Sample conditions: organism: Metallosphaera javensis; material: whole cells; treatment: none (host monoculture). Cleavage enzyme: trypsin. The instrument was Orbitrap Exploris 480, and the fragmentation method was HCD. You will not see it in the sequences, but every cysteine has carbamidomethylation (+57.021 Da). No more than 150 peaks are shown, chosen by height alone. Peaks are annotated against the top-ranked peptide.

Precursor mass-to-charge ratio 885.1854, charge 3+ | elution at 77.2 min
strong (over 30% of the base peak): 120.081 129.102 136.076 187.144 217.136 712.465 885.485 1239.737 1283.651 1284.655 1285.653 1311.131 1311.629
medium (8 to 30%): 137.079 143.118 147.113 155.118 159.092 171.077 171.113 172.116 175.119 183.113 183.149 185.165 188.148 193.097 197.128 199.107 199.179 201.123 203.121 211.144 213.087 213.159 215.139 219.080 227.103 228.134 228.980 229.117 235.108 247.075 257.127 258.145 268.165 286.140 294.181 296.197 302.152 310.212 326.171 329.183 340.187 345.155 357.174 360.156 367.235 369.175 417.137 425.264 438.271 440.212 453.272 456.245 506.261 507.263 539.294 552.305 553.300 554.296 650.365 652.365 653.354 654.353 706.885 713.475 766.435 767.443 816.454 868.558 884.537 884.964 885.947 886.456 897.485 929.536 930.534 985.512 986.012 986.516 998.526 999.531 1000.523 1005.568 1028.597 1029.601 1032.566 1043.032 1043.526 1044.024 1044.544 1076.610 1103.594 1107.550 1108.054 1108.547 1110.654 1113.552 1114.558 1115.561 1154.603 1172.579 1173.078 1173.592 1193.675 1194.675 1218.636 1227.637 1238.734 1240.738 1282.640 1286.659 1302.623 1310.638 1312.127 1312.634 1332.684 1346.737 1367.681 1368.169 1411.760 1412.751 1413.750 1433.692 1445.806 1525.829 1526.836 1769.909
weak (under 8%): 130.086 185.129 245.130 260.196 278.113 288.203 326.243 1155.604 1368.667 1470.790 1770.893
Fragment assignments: none
Peptide: no confident match
Precursor neutral mass: 2652.534 Da